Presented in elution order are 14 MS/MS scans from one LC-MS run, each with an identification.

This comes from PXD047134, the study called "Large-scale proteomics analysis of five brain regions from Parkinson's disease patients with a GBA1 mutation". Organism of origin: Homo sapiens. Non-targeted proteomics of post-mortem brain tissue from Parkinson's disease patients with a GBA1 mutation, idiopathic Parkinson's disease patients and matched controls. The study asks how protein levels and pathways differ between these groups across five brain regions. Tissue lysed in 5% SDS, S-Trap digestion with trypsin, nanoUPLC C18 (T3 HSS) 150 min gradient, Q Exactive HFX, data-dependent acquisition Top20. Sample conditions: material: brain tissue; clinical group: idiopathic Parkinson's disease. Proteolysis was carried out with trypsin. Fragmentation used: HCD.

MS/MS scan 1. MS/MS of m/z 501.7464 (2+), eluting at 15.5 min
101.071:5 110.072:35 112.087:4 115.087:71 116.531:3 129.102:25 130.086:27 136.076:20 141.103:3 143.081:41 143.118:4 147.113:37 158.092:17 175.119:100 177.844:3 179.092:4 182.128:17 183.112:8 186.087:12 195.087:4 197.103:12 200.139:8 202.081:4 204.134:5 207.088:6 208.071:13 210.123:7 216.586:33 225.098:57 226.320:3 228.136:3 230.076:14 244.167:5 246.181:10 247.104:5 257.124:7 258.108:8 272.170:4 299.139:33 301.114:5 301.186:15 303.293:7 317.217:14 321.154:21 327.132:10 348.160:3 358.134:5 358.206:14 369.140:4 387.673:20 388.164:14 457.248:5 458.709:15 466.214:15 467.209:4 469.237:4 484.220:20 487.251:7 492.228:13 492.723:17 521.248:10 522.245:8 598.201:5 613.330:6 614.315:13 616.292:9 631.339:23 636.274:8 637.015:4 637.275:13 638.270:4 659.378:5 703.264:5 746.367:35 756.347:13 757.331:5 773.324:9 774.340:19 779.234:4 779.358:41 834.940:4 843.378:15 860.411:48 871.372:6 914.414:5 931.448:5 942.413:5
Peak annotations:
ion	m/z
y1	147.113
y2	246.181
y3	317.217
y6	631.339
y7	746.367
y8	860.411
y9	931.448
b2	143.081
b3	257.124
y1-H2O	129.102
y1-NH3	130.086
y6-H2O	613.330
y6-NH3	614.315
y8-NH3	843.378
y9-NH3	914.414
a2	115.087
internal GEA	258.108
internal AND	301.114
internal NDQ	358.134
Q immonium	101.071
Leading candidate: AANDQGEAVK
Probability correct: 99%
Alternatives: -
Calculated monoisotopic mass: 1001.4778 Da
Error: +0.5 ppm
Explained intensity: 33%
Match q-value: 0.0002
Apparently also in the isolation window: SHYEEGPGK, 2+, precursor 502.23. Ions: y2 204.134, b2 225.098, y3 301.186, y4 358.206, b3 388.164, y5 487.251, y6 616.292, b6 703.264, y7 779.358

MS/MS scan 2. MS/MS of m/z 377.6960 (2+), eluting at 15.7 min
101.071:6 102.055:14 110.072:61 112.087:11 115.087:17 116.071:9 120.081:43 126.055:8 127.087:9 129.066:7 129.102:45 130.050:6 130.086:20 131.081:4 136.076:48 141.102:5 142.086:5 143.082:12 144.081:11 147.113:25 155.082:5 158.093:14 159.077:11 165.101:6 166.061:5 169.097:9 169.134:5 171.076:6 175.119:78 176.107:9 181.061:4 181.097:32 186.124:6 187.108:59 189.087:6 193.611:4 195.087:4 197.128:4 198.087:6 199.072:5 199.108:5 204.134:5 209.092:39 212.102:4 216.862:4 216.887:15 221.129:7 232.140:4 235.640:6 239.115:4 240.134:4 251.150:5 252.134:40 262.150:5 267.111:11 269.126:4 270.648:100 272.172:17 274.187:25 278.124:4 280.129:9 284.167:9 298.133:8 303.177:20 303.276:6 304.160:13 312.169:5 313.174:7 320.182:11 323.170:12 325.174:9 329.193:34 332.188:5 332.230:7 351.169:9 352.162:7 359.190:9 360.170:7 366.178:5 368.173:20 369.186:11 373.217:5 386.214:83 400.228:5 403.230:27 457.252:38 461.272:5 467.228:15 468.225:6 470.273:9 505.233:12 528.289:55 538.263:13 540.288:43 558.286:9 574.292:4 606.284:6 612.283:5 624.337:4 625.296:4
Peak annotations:
ion	m/z
y1	175.119
y2	232.140
y3	329.193
y4	386.214
y4++	193.611
y5	457.252
y6	528.289
y7++	313.174
y1-NH3	158.093
y3-NH3	312.169
b2-H2O	209.092
b3-H2O	280.129
b4-H2O	351.169
a1	102.055
a2	199.108
parent-NH3++	369.186
internal GPG	212.102
internal PAA	240.134
R-NH3 immonium	112.087
Leading candidate: EPAAGPGR
Probability correct: 99%
Alternatives: -
Calculated monoisotopic mass: 753.3770 Da
Error: +0.7 ppm
Explained intensity: 28%
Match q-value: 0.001

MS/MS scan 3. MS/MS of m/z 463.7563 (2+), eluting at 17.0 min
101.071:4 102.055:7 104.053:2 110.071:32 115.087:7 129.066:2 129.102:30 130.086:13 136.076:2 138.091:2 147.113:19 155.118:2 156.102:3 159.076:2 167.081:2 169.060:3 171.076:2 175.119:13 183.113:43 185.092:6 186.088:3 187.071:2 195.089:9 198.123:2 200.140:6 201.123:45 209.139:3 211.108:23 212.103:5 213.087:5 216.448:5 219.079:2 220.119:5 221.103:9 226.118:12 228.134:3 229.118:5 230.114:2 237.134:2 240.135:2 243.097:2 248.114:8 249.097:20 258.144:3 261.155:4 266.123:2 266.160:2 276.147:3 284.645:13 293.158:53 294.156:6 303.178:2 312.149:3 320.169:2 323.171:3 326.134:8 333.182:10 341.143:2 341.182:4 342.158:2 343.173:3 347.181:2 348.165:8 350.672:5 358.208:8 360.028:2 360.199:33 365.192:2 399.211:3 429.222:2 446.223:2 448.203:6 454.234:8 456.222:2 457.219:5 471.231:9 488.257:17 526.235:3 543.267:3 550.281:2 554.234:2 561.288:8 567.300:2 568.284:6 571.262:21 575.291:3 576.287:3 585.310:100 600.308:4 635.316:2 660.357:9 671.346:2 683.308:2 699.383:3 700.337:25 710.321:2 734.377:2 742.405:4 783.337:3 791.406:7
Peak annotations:
ion	m/z
y1	147.113
y2	261.155
b2	200.140
b4	358.208
b5++	228.134
y1-H2O	129.102
y1-NH3	130.086
b2-NH3	183.113
b4-NH3	341.182
b6-H2O++	276.147
Leading candidate: KASAPNPNK
Probability correct: 90%
Alternatives: -
Calculated monoisotopic mass: 925.4981 Da
Error: -0.1 ppm
Explained intensity: 16%
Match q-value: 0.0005

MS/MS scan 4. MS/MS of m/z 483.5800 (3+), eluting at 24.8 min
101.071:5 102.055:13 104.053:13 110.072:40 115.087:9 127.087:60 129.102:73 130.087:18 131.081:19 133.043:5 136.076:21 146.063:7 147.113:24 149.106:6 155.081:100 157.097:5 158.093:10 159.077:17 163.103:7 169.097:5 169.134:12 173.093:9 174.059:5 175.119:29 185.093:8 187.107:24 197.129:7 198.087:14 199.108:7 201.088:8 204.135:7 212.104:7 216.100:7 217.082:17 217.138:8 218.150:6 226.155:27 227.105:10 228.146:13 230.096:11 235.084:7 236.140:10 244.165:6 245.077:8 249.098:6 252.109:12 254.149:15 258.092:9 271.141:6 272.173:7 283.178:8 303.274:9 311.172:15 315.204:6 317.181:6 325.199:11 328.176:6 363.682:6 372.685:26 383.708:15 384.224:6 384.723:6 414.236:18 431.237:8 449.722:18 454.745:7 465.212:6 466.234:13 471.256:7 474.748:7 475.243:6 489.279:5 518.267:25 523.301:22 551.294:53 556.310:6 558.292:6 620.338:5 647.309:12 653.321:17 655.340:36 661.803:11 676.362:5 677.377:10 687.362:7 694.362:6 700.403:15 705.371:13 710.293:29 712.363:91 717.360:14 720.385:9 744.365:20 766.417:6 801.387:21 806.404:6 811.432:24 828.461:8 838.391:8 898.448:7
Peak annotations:
ion	m/z
y1	175.119
y4	431.237
y5	518.267
y6	647.309
y7	744.365
y7++	372.685
y8	801.387
y9	898.448
y9++	449.722
b2	228.146
b3	325.199
b3++	163.103
b5	551.294
b7	705.371
b9++	466.234
y1-NH3	158.093
y7-H2O++	363.682
b7-H2O	687.362
a5	523.301
a7	677.377
Q immonium	101.071
E immonium	102.055
Leading candidate: RAPPEPGPESGQAR
Probability correct: 99%
Alternatives: -
Calculated monoisotopic mass: 1447.7168 Da
Error: +1.0 ppm
Explained intensity: 24%
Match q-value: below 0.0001

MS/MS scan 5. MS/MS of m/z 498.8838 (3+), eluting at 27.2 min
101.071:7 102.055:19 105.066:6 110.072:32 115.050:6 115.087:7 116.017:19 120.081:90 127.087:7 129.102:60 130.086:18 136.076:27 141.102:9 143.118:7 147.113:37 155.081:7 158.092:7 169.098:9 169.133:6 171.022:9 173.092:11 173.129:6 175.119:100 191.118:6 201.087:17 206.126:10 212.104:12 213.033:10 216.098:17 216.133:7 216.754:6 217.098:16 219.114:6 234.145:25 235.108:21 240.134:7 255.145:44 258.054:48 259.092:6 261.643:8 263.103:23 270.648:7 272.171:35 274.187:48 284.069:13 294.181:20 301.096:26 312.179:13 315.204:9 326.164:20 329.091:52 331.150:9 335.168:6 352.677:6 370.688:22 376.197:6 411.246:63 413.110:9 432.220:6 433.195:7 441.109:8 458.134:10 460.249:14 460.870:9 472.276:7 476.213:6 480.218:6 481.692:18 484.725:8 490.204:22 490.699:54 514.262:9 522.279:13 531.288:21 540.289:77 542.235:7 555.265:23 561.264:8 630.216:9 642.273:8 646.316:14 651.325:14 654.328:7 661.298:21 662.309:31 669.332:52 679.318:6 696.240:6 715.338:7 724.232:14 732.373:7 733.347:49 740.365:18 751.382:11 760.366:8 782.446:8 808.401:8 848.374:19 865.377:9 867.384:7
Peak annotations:
ion	m/z
y1	175.119
y2	312.179
y4	555.265
y5	654.328
y6	751.382
y6++	376.197
y7	808.401
y8++	484.725
y9++	542.235
y11++	642.273
y12+++	460.870
b2	115.050
b3	212.104
y1-NH3	158.092
y8-NH3++	476.213
E immonium	102.055
H immonium	110.072
Leading candidate: GGPAEDC(+57.02)GPVNEHR
Probability correct: 90%
Alternatives: -
Calculated monoisotopic mass: 1493.6317 Da
Error: -1.4 ppm
Explained intensity: 15%
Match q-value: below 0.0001

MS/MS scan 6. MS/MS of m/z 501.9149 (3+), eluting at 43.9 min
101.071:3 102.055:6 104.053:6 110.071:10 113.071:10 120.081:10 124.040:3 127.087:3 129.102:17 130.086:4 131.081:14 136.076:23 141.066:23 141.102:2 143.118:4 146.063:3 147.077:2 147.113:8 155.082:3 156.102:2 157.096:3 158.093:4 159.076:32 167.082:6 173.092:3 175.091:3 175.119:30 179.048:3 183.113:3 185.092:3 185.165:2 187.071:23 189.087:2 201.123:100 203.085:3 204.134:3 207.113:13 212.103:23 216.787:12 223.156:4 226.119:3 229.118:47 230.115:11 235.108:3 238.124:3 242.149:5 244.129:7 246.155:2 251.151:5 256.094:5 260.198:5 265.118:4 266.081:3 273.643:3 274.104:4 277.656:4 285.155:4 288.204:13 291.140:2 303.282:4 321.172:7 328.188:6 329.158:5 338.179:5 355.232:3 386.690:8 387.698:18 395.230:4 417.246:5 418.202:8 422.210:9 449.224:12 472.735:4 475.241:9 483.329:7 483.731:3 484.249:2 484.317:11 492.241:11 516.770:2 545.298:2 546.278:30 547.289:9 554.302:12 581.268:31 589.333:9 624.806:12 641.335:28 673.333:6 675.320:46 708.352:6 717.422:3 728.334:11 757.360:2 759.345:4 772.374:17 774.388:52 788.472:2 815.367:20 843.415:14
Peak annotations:
ion	m/z
y1	175.119
y2	288.204
y5	589.333
y6	717.422
y7	788.472
y9++	516.770
y11++	624.806
y12++	673.333
y12+++	449.224
b2	159.076
y1-NH3	158.093
b2-H2O	141.066
a2	131.081
E immonium	102.055
Leading candidate: GTPSEDEAKAETIR
Probability correct: 90%
Alternatives: -
Calculated monoisotopic mass: 1502.7213 Da
Error: +1.1 ppm
Explained intensity: 17%
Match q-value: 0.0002
Apparently also in the isolation window: GESFYQDR, 2+, precursor 501.22. Ions: b2 187.071, b3 274.104, y3 418.202, y4 581.268, y5 728.334, y6 815.367

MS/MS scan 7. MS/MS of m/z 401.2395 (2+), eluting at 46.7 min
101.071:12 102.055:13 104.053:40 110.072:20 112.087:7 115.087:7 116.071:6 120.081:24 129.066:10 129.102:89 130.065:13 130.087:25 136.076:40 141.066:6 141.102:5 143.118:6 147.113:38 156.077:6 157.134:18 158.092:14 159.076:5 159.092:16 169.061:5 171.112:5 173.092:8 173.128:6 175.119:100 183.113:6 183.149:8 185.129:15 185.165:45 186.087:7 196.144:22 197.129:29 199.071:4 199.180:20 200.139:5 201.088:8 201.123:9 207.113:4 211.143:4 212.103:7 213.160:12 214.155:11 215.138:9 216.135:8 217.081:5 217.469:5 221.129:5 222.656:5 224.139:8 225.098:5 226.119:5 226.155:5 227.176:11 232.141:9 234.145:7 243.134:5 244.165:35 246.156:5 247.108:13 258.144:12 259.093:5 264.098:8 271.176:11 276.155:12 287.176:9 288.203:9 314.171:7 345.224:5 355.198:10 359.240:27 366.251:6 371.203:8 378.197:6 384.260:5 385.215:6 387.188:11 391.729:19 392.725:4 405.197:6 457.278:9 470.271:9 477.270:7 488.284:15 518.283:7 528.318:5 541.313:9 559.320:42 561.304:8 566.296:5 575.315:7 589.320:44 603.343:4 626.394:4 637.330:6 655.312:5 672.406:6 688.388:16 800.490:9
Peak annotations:
ion	m/z
y1	147.113
y2	276.155
y3	405.197
y4	518.283
y5	589.320
y6	688.388
b2	213.160
y1-H2O	129.102
y1-NH3	130.087
y2-H2O	258.144
y3-H2O	387.188
a2	185.165
parent-NH3++	392.725
E immonium	102.055
Leading candidate: IVALEEK
Probability correct: 98%
Alternatives: -
Calculated monoisotopic mass: 800.4644 Da
Error: +0.1 ppm
Explained intensity: 25%
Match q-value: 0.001

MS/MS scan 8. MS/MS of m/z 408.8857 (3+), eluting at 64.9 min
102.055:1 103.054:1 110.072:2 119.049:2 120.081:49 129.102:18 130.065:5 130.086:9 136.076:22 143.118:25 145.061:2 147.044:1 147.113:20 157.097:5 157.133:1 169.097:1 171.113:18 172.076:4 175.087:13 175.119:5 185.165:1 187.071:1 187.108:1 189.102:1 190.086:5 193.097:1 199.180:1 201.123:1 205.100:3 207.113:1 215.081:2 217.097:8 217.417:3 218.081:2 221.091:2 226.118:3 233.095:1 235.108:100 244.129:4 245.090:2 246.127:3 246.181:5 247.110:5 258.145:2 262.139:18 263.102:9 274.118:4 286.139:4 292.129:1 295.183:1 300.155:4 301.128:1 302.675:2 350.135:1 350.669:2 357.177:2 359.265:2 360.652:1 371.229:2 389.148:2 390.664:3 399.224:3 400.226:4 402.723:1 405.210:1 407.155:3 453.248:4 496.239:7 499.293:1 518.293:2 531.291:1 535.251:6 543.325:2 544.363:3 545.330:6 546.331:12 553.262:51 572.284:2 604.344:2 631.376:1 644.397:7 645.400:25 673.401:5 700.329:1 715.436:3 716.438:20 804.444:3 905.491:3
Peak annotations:
ion	m/z
y1	175.119
y4	544.363
y5	673.401
y6	804.444
y6++	402.723
y7	905.491
y7++	453.248
y9++	531.291
b2	221.091
a2	193.097
E immonium	102.055
Y immonium	136.076
Leading candidate: YGVTMEQIKR
Probability correct: 90%
Alternatives: -
Calculated monoisotopic mass: 1223.6332 Da
Error: +1.7 ppm
Explained intensity: 9%
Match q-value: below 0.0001

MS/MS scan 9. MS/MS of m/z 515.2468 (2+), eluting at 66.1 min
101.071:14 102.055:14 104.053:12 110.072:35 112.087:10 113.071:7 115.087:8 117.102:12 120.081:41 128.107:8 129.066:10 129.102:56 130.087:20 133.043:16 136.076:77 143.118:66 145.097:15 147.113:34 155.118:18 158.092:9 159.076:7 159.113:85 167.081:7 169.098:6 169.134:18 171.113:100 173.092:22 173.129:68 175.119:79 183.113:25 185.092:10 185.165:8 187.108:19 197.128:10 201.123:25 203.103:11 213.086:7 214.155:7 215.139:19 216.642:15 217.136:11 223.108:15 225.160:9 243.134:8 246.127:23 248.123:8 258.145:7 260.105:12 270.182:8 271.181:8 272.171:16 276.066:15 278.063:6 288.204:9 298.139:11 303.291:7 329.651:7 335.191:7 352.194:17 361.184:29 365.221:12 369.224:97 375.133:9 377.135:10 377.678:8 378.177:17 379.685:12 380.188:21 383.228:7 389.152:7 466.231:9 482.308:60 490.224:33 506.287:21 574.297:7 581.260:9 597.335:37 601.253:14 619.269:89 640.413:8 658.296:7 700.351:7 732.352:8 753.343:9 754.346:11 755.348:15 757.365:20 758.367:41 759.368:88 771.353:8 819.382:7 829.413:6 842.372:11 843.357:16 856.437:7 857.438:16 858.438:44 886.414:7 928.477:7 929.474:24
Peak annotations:
ion	m/z
y1	175.119
y3	361.184
y4	490.224
y5	619.269
y6	732.352
y7	819.382
b3	298.139
y1-NH3	158.092
y5-H2O	601.253
a2	183.113
Q immonium	101.071
E immonium	102.055
R-NH3 immonium	112.087
Leading candidate: (-17.03)-QVSIEEGER
Probability correct: 90%
Alternatives: -
Calculated monoisotopic mass: 1028.4775 Da
Error: +1.5 ppm
Explained intensity: 16%
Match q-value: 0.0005

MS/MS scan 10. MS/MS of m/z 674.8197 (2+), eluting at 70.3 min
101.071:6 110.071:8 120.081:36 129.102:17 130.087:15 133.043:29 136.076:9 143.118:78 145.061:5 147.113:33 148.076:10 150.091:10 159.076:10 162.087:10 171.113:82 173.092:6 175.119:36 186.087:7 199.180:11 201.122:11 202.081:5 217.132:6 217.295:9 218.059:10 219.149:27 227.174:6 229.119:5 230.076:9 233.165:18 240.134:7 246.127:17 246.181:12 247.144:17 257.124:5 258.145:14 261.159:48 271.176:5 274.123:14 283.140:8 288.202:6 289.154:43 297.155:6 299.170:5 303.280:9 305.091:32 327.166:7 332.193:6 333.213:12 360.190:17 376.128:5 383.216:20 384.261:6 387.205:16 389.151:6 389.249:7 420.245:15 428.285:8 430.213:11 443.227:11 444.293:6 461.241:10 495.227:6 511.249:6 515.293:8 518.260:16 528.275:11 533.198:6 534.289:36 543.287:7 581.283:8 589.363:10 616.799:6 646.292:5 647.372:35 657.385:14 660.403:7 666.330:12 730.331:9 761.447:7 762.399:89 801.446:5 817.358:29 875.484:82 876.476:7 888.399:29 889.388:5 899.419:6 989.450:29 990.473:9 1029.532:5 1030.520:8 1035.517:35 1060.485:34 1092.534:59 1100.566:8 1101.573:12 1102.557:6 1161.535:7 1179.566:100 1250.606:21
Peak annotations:
ion	m/z
y1	175.119
y3	389.249
y5	589.363
y6	660.403
y7	761.447
y8	875.484
b2	230.076
a2	202.081
Leading candidate: DNEDNTASILTR
Probability correct: 90%
Alternatives: -
Calculated monoisotopic mass: 1347.6266 Da
Error: -1.3 ppm
Explained intensity: 9%
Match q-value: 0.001
Apparently also in the isolation window: VASGC(+57.02)LDINSSVK, 2+, precursor 675.34. Ions: y1 147.113, b2 171.113, y2 246.181, b3 258.145, y3 333.213, y4 420.245, y5 534.289, y6 647.372, y7 762.399, y10 1092.534, y11 1179.566, y12 1250.606

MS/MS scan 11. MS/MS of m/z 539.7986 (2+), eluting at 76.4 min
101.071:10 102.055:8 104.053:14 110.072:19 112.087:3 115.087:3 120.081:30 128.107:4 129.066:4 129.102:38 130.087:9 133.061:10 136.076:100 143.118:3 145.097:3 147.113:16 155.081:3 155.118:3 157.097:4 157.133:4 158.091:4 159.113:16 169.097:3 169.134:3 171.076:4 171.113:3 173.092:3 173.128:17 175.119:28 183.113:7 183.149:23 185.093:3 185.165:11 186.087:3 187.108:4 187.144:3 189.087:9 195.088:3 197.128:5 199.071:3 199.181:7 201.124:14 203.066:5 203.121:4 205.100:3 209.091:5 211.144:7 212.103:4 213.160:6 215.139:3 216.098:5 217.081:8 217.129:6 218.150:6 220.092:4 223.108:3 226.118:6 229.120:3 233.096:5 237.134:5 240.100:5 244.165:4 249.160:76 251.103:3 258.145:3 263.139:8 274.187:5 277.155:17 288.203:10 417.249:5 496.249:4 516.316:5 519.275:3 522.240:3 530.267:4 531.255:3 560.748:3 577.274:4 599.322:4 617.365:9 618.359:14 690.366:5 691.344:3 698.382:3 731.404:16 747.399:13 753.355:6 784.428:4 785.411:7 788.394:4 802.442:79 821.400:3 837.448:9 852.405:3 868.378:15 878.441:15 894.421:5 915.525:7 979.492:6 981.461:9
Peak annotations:
ion	m/z
y1	175.119
y2	288.203
y3	417.249
y4	516.316
y5	617.365
y6	731.404
y7	802.442
y8	915.525
b2	277.155
y1-NH3	158.091
y7-H2O	784.428
y7-NH3	785.411
a2	249.160
E immonium	102.055
R-NH3 immonium	112.087
Y immonium	136.076
Leading candidate: YIANTVELR
Probability correct: 99%
Alternatives: -
Calculated monoisotopic mass: 1077.5819 Da
Error: +0.7 ppm
Explained intensity: 40%
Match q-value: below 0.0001

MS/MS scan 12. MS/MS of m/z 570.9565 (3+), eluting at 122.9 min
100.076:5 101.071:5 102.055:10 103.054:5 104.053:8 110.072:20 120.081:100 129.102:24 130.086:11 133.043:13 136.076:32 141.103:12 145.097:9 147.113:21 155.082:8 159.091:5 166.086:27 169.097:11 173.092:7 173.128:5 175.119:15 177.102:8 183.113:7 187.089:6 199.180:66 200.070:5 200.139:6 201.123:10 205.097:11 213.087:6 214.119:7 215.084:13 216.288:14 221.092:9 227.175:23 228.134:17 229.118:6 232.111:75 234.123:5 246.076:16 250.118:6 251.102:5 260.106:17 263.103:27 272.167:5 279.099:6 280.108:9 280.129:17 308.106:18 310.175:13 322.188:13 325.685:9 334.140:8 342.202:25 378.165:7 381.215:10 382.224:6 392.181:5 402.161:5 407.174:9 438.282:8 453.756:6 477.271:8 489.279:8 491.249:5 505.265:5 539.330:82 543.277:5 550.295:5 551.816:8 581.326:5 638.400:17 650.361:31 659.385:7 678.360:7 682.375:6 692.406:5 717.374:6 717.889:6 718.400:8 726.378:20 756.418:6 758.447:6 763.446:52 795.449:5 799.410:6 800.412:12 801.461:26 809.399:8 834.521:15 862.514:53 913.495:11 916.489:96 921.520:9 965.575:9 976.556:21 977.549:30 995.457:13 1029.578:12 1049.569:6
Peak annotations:
ion	m/z
y1	147.113
y2	310.175
y3	381.215
y5	581.326
y6	682.375
y9	965.575
y10++	551.816
y13++	726.378
b2	260.106
b3	407.174
b7++	402.161
y1-H2O	129.102
y1-NH3	130.086
y13-H2O++	717.374
a1	133.043
a2	232.111
H immonium	110.072
F immonium	120.081
Y immonium	136.076
Leading candidate: C(+57.02)VFSDHGLLTTVAYK
Probability correct: 99%
Alternatives: -
Calculated monoisotopic mass: 1709.8447 Da
Error: +1.7 ppm
Explained intensity: 26%
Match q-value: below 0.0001
Apparently also in the isolation window: FGEMQLDFR, 2+, precursor 571.77. Ions: y1 175.119, b2 205.097, y2 322.188, b3 334.140, y4 550.295, y5 678.360, y6 809.399, y8 995.457

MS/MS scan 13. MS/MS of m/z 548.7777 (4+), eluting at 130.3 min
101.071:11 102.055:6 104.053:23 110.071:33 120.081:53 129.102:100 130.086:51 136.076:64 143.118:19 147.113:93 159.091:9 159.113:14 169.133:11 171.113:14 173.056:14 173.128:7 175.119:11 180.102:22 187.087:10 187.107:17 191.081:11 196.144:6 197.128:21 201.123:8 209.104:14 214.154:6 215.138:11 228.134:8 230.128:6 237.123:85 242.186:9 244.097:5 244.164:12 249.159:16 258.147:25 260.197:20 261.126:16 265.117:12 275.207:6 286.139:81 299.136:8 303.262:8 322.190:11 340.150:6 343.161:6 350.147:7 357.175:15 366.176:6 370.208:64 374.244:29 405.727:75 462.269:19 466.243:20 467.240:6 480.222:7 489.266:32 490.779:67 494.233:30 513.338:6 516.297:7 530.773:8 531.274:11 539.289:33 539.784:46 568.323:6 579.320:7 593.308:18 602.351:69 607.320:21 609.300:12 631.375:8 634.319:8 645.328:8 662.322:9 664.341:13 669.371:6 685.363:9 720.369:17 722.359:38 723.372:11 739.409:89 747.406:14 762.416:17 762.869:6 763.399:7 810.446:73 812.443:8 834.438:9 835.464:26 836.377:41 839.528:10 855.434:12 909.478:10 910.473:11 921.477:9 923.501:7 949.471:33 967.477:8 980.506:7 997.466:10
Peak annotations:
ion	m/z
y1	147.113
y2	275.207
y5	631.375
y6	762.416
y7	909.478
y8	980.506
b2	265.117
b5	669.371
b8	967.477
y1-H2O	129.102
y1-NH3	130.086
b8-H2O	949.471
a2	237.123
internal PSN	299.136
internal ENL	357.175
E immonium	102.055
M immonium	104.053
F immonium	120.081
Y immonium	136.076
y7 isotope	910.473
Leading candidate: TYYLKPSNMNAFMENLKK
Probability correct: 99%
Alternatives: -
Calculated monoisotopic mass: 2191.0806 Da
Error: +0.5 ppm
Explained intensity: 29%
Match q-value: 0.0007

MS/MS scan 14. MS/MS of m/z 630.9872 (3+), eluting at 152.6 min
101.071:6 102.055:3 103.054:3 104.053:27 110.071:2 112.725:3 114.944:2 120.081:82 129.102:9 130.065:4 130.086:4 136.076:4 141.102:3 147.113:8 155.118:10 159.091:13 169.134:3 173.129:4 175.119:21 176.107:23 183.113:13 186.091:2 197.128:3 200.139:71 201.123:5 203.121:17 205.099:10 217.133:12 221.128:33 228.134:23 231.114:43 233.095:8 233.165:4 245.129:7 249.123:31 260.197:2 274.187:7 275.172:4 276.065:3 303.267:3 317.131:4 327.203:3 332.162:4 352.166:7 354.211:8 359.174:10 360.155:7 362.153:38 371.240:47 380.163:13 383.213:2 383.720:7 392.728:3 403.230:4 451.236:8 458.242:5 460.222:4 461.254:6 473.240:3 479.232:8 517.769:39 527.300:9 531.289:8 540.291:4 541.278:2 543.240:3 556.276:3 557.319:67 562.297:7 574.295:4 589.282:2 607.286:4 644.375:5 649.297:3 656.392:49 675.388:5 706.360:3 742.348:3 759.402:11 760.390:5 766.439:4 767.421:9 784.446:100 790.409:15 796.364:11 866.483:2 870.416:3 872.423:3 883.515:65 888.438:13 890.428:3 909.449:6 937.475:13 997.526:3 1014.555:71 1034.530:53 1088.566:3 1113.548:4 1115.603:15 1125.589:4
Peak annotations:
ion	m/z
y1	175.119
y2	274.187
y3	403.230
y4	531.289
y5	644.375
y6	759.402
y7	888.438
y9	1088.566
b5	543.240
b8	890.428
b8-H2O	872.423
Q immonium	101.071
E immonium	102.055
F immonium	120.081
Leading candidate: TPESQLFSIEDIQEVR
Probability correct: 90%
Alternatives: -
Calculated monoisotopic mass: 1889.9371 Da
Error: +1.4 ppm
Explained intensity: 12%
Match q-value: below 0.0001
Apparently also in the isolation window: FTMVQVWPVR, 2+, precursor 631.84. Ions: b2 249.123, y3 371.240, b3 380.163, b4 479.232, y4 557.319, y5 656.392, b6 706.360, y6 784.446, y7 883.515, y8 1014.555, y9 1115.603